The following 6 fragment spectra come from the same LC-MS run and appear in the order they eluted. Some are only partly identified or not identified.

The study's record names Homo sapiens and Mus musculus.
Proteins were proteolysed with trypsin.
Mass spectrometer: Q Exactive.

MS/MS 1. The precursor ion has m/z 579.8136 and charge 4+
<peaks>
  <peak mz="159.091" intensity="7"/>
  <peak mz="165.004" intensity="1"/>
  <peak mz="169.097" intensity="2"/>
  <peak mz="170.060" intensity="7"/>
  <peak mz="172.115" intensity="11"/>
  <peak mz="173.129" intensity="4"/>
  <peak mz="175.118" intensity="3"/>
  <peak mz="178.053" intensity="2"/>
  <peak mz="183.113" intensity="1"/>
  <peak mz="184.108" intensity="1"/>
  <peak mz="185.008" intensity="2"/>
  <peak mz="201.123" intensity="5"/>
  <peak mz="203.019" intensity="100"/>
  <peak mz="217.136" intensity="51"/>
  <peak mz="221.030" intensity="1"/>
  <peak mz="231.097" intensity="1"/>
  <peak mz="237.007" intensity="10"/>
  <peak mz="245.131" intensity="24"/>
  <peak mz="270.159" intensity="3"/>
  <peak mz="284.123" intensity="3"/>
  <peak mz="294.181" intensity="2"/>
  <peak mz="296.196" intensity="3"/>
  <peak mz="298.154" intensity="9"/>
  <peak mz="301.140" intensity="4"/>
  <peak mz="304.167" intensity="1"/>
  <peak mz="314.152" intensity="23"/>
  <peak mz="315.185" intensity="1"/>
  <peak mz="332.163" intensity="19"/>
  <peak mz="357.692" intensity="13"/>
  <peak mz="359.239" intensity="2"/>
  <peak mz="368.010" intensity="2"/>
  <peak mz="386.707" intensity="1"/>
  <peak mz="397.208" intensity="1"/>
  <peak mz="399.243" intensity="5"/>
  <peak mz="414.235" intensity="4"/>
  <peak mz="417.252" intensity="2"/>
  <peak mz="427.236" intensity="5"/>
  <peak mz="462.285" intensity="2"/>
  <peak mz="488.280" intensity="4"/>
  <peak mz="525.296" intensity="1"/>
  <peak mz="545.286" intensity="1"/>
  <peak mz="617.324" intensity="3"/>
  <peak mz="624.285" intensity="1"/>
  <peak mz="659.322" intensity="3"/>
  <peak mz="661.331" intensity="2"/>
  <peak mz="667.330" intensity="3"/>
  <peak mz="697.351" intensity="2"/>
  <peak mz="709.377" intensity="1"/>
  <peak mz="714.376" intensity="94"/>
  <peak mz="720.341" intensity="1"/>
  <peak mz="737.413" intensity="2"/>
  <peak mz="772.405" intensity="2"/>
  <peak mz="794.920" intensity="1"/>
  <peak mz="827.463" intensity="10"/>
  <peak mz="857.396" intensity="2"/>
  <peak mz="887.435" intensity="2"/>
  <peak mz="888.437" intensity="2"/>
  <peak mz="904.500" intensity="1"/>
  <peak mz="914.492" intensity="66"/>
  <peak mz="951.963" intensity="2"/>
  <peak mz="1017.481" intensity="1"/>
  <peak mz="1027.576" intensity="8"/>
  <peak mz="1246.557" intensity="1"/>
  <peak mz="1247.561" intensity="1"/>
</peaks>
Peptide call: no confident match

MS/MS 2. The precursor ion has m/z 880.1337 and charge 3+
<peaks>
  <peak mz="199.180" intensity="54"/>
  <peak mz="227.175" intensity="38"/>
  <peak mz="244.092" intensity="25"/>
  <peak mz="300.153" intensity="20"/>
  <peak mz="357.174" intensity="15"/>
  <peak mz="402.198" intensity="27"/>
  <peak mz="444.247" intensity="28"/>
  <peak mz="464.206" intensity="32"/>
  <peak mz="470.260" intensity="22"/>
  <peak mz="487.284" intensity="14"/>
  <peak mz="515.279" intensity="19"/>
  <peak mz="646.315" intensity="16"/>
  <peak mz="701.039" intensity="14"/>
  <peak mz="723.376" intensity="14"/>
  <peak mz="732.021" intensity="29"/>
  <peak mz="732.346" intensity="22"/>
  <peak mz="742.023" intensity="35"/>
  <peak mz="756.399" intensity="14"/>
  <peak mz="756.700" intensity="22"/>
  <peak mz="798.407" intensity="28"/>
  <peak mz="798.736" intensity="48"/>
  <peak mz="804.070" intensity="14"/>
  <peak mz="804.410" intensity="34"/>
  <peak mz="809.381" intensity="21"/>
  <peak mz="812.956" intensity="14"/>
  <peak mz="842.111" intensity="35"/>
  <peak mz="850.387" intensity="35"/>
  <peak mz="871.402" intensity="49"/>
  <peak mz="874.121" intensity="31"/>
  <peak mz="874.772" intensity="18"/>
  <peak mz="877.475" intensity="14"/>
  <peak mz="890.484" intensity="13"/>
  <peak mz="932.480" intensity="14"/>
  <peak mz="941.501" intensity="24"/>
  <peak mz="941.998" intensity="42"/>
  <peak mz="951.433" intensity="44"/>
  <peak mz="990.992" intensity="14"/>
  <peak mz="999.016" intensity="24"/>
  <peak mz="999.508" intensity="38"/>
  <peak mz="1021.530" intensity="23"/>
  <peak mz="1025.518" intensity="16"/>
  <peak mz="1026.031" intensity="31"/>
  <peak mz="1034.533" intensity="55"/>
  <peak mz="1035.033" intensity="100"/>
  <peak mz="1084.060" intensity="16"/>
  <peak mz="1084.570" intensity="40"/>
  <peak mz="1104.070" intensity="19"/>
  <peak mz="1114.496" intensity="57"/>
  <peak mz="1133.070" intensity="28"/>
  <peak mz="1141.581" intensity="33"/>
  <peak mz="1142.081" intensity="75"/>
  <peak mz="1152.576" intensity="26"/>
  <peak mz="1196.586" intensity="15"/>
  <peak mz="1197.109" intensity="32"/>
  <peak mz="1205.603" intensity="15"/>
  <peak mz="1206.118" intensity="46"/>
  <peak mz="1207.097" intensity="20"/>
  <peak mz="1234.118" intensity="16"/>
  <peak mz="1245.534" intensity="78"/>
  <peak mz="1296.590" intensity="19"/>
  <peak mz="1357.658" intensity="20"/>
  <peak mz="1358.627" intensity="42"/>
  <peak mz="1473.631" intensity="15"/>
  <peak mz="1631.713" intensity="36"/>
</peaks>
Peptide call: ILQDVADEEIAALPRDSC(cam)PVRIR as its M+2 isotope [very likely]
Matched peaks: 444.247 y7²⁺ | 941.501 y16²⁺ | 999.016 y17²⁺ | 1034.533 y18²⁺ | 1084.060 y19²⁺ | 1141.581 y20²⁺ | 1205.603 y21²⁺ | 804.070 y21³⁺ | 227.175 b2 | 470.260 b4 | 1025.518 y18-H2O²⁺ | 1133.070 y20-NH3²⁺ | 199.180 a2 | 357.174 internal LQD | 804.410 y21³⁺+i | 941.998 y16²⁺+i | 1035.033 y18²⁺+i | 1084.570 y19²⁺+i | 1142.081 y20²⁺+i

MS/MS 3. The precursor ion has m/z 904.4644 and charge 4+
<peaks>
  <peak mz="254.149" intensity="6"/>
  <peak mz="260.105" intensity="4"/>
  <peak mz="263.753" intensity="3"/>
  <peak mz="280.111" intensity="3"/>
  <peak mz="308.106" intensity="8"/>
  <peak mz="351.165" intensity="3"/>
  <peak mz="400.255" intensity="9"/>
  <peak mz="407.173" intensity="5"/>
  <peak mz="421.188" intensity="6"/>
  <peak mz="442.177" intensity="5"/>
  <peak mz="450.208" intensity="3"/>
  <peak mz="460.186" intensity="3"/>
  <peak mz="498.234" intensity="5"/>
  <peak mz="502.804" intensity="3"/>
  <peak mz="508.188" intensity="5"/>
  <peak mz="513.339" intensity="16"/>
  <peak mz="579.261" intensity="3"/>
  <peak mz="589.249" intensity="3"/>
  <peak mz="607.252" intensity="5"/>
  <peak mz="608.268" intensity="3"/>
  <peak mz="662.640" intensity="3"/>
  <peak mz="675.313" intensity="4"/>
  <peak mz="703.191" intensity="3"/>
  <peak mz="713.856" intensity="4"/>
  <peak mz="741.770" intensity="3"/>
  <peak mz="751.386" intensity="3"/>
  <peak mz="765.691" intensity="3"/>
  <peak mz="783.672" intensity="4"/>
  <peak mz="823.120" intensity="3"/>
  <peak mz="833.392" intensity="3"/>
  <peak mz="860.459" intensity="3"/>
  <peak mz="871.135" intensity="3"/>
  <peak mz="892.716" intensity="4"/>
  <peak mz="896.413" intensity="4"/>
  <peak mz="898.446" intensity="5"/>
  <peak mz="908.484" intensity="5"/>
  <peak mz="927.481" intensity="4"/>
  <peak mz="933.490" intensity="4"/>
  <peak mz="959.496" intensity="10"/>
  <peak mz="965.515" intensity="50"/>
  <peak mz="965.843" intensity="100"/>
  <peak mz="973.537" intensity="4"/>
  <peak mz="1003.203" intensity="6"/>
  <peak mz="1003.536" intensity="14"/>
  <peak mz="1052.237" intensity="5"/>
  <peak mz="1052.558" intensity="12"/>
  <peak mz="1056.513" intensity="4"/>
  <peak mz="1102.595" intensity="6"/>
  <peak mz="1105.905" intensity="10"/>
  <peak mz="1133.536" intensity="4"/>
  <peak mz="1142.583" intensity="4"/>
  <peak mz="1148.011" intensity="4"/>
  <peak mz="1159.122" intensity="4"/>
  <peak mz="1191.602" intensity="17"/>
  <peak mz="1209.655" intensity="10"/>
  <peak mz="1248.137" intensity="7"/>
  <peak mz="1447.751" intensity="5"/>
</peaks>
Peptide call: EAVC(cam)FIPGEGHTLQ(deam)EHQIVLVEGGRTQDLPGVK [toss-up]; EAVC(cam)FIPGEGHTLQEHQ(deam)IVLVEGGRTQDLPGVK [long shot]; EAVC(cam)FIPGEGHTLQEHQIVLVEGGRTQ(deam)DLPGVK [long shot]; EAVC(cam)FIPGEGHTLQEHQIVLVEGGRTQDLPGVK as its M+1 isotope [long shot]
Matched peaks for the first candidate: 400.255 y4 | 513.339 y5 | 973.537 y18²⁺ | 1102.595 y20²⁺ | 1159.122 y21²⁺ | 1209.655 y22²⁺ | 933.490 y26³⁺ | 965.843 y27³⁺ | 1003.536 y28³⁺ | 1052.558 y29³⁺ | 1105.905 y30³⁺ | 460.186 b4 | 607.252 b5 | 442.177 b4-H2O | 589.249 b5-H2O | 579.261 a5 | 254.149 internal PGV | 260.105 internal VC(cam) | 280.111 internal C(cam)F-CO | 308.106 internal C(cam)F | 407.173 internal VC(cam)F | 421.188 internal C(cam)FI

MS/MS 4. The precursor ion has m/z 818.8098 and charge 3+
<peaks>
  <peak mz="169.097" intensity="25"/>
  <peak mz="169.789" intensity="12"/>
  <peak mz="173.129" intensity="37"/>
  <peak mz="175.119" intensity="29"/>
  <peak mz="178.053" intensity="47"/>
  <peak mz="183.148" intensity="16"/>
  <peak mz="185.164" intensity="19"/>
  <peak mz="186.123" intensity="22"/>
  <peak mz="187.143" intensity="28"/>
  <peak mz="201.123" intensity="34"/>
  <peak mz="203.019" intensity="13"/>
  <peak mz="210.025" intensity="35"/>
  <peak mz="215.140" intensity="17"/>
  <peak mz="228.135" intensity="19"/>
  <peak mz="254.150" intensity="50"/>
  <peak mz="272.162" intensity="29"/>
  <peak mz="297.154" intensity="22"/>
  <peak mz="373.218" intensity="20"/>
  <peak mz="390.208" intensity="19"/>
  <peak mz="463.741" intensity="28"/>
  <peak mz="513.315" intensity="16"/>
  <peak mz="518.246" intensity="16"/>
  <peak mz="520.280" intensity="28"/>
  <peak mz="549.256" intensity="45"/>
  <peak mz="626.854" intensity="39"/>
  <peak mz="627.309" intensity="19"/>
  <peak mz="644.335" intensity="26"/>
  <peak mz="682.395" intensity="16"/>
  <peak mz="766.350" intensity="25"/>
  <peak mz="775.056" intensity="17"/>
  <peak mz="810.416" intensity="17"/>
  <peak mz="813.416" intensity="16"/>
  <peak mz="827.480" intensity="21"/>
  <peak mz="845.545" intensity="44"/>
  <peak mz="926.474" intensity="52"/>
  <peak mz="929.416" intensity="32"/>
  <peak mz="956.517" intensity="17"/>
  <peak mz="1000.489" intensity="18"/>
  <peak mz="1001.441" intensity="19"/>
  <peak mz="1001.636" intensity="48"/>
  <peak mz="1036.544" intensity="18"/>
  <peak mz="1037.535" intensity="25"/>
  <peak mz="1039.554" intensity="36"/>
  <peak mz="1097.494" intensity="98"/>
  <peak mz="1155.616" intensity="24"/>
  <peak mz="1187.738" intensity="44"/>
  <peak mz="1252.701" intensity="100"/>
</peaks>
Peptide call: EGVKVMPNAIVQSVGVSSGKLLIK as its M+1 isotope [very likely]
Matched peaks: 187.143 y3²⁺ | 845.545 y8 | 1001.636 y10 | 1187.738 y12 | 644.335 b6 | 926.474 b9 | 463.741 b9²⁺ | 1039.554 b10 | 520.280 b10²⁺ | 627.309 b6-NH3

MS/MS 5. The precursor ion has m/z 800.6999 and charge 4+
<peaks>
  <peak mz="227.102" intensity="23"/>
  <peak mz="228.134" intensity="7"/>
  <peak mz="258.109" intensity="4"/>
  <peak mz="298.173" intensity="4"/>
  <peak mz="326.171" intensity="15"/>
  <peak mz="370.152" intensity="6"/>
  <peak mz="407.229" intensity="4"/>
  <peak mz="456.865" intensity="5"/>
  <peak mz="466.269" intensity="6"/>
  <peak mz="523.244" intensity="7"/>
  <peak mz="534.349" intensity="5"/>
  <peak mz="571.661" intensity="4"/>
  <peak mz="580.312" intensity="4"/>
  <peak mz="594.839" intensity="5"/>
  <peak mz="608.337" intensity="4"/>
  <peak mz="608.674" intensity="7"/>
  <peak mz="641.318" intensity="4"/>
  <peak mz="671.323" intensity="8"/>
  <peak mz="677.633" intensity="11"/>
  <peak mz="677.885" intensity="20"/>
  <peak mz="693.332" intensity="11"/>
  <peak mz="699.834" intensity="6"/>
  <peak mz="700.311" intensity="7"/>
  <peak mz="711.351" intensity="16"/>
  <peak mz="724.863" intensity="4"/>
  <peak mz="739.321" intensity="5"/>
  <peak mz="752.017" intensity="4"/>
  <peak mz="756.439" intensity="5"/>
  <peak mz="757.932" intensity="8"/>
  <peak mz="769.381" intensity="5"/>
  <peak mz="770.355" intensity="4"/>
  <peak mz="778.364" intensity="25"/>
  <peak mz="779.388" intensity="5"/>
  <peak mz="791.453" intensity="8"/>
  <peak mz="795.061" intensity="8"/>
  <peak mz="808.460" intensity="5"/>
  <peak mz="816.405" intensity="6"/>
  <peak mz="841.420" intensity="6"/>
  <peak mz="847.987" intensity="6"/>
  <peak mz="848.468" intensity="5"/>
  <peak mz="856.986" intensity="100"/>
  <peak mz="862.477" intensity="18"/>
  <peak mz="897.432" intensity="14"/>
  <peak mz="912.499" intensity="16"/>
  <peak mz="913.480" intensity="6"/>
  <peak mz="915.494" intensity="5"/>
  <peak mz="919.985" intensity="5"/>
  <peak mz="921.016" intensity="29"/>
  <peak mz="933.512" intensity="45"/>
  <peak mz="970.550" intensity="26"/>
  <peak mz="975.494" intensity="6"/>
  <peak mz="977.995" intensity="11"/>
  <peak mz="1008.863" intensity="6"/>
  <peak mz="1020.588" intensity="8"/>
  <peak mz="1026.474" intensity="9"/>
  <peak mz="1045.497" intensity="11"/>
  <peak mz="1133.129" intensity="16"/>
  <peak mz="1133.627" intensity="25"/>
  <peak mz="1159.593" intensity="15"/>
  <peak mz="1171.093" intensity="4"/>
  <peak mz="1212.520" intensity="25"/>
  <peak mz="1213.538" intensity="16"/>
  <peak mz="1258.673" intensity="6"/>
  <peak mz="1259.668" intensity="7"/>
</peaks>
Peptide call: VLHALQEAAPEVVQPTTVQSSTIPSLLRGR as its M+2 isotope [very likely]
Matched peaks: 757.932 y14²⁺ | 808.460 y15²⁺ | 856.986 y16²⁺ | 571.661 y16³⁺ | 921.016 y17²⁺ | 970.550 y18²⁺ | 1133.129 y21²⁺ | 534.349 b5 | 791.453 b7 | 862.477 b8 | 933.512 b9 | 1159.593 b11 | 580.312 b11²⁺ | 1258.673 b12 | 847.987 y16-H2O²⁺ | 848.468 y16-NH3²⁺ | 912.499 y17-NH3²⁺ | 1259.668 y24-H2O²⁺ | 915.494 b9-H2O | 227.102 internal PE | 228.134 internal VQ | 258.109 internal QE | 326.171 internal PEV | 1133.627 y21²⁺+i

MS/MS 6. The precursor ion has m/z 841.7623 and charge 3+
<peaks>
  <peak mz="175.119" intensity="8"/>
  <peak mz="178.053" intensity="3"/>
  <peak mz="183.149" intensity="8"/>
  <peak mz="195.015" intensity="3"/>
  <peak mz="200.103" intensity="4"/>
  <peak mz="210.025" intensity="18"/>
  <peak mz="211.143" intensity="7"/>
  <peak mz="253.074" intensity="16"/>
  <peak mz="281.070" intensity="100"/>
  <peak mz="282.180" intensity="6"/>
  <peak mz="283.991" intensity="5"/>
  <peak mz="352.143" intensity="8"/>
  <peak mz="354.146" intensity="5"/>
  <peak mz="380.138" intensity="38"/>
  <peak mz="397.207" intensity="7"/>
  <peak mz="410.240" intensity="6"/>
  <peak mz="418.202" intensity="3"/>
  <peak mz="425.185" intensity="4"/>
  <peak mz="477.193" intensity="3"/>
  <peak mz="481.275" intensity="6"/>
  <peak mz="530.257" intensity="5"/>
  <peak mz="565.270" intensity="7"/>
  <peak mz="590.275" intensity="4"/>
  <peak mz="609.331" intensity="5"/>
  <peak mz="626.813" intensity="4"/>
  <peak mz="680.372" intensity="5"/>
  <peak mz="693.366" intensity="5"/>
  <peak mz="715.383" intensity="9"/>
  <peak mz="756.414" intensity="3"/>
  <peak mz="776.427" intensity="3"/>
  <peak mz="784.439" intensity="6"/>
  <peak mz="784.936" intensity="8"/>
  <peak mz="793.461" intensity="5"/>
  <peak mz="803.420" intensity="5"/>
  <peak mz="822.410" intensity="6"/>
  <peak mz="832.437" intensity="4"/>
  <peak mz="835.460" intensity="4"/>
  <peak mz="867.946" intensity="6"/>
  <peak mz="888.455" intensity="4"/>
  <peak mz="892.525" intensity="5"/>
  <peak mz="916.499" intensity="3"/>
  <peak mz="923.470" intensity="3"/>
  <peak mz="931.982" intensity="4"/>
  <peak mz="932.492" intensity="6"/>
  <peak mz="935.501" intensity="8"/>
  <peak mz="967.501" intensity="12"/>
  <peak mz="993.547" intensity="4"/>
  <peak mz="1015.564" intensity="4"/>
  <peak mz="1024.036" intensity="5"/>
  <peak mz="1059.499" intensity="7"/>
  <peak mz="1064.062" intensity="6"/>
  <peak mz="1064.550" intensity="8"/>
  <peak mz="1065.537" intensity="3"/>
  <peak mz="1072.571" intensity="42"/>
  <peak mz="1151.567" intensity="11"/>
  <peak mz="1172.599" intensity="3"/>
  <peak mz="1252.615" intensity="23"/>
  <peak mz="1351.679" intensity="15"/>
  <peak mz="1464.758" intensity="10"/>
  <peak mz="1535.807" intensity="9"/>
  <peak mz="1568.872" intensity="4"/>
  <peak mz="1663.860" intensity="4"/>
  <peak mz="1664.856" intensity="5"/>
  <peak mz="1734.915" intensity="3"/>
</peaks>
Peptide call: C(pyrocam)HVPLAQAQALVTSELEKFQDR [likely]
Matched peaks: 175.119 y1 | 418.202 y3 | 565.270 y4 | 693.366 y5 | 822.410 y6 | 935.501 y7 | 1064.550 y8 | 1151.567 y9 | 1252.615 y10 | 626.813 y10²⁺ | 1351.679 y11 | 1464.758 y12 | 1535.807 y13 | 1663.860 y14 | 832.437 y14²⁺ | 1734.915 y15 | 867.946 y15²⁺ | 931.982 y16²⁺ | 967.501 y17²⁺ | 1024.036 y18²⁺ | 1072.571 y19²⁺ | 715.383 y19³⁺ | 281.070 b2 | 380.138 b3 | 477.193 b4 | 590.275 b5 | 1059.499 b10 | 530.257 b10²⁺ | 1172.599 b11 | 923.470 y16-NH3²⁺ | 1064.062 y19-NH3²⁺ | 253.074 a2 | 352.143 a3 | 183.149 internal PL-CO | 200.103 internal AQ | 211.143 internal PL | 282.180 internal PLA | 410.240 internal PLAQ | 481.275 internal PLAQA | 609.331 internal PLAQAQ | 1664.856 y14+i